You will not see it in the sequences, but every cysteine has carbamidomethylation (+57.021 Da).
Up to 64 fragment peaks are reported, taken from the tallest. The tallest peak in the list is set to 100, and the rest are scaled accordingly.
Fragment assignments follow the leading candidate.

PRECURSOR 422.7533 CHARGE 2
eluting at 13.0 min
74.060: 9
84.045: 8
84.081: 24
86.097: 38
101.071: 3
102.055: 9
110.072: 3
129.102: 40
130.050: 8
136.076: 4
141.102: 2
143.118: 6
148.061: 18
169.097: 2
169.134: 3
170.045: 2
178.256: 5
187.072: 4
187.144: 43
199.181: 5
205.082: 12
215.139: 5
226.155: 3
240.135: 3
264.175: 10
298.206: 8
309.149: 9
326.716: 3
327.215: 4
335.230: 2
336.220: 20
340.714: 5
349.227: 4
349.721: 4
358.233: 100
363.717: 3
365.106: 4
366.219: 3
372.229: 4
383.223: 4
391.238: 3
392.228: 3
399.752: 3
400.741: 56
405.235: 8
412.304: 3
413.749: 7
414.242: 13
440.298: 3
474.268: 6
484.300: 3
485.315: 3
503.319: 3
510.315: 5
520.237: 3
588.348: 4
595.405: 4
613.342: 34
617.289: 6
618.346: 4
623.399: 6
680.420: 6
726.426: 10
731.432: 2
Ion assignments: 148.061: y_1 +E, 205.082: y_2 +G, 474.268: y_4 +RL, 372.229: y_6 2+ +IR, 215.139: b_2 +TI, 264.175: b_4 2+ +RR, 349.227: b_6 2+ +LG, 130.050: y_1-H2O, 187.072: y_2-H2O, 613.342: y_5-NH3, 726.426: y_6-NH3, 363.717: y_6-NH3 2+, 510.315: b_4-NH3, 623.399: b_5-NH3, 680.420: b_6-NH3, 340.714: b_6-NH3 2+, 74.060: a_1, 187.144: a_2, 413.749: parent-H2O 2+, 414.242: parent-NH3 2+, 327.215: RLG internal, 84.045: Imm-E-H2O, 86.097: Imm-L/I, 102.055: Imm-E
Plausible peptides: {"TIRRLGE": "very strong, 99%"}
Calculated mass: 843.4926 Da
Error: -0.7 ppm
Intensity explained: 42%
Backbone bonds with an ion: 6 of 6
Neutral mass: 843.492 Da
Residues the ladder does not order: none

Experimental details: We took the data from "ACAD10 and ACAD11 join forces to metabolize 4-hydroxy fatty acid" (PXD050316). The sample is from Homo sapiens. The sample: material: cell lysate affinity pull-down; extract: anti-HA pull-down. The peptides come from proteins digested with Glu-C. Data were collected with HCD fragmentation on Orbitrap Fusion Lumos.